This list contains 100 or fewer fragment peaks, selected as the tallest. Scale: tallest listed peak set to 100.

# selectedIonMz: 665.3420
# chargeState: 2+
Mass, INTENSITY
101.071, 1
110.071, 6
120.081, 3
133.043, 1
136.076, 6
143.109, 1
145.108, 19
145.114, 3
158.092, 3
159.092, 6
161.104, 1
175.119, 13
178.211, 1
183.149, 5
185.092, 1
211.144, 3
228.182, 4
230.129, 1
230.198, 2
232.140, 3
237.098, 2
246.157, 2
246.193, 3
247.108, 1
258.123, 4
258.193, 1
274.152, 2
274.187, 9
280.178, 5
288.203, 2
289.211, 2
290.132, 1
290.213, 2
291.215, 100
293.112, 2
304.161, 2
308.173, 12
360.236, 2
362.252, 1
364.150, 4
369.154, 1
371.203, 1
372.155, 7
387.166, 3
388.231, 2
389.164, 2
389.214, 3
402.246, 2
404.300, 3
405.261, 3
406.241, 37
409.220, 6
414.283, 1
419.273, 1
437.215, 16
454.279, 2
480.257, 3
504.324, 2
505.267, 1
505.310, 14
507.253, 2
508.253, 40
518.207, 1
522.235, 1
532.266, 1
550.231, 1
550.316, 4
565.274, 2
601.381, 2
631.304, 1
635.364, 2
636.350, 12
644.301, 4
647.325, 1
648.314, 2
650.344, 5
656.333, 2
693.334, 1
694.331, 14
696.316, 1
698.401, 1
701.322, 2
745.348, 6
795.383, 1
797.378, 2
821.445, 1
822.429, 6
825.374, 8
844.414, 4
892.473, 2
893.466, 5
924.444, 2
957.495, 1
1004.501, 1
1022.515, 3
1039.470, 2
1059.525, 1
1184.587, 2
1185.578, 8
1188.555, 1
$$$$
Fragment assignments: 136.08 = Imm-Y, 145.11 = whole tag, 159.09 = Imm-W, 230.13 = internal AW-CO, 258.12 = internal AW, 274.19 = y1-NH3, 280.18 = a1, 291.22 = y1, 308.17 = b1, 369.15 = internal EAW-H2O, 387.17 = internal EAW, 388.23 = y2-H2O, 389.16 = internal AWM, 389.21 = y2-NH3, 406.24 = y2, 409.22 = a2, 437.22 = b2, 480.26 = a3, 505.31 = y3, 508.25 = b3, 518.21 = internal EAWM, 636.35 = y4, 656.33 = p-H2O++, 694.33 = b4, 797.38 = a5, 822.43 = y5, 825.37 = b5, 893.47 = y6, 924.44 = b6, 1004.50 = y7-H2O, 1022.52 = y7, 1039.47 = b7
Leading candidate: [iTRAQ4plex]-YEAWMVN[Deamidated]K[iTRAQ4plex]
Confidence: 0.99
Mods: an iTRAQ 4-plex tag on the N-terminus, deamidation on N7 and an iTRAQ 4-plex tag on K8
Theoretical neutral mass: 1328.6678 Da
Precursor mass error: +1.2 ppm
Bond coverage: 7 of 7
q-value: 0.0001
Measured neutral mass: 1328.669 Da

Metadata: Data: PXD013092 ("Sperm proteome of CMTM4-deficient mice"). The biological source of the sample is Mus musculus. Recorded for this sample: material: sperm; itraq mix: Cmtm4 knockout and wild type. The digestion used trypsin. MS/MS acquired on Q Exactive.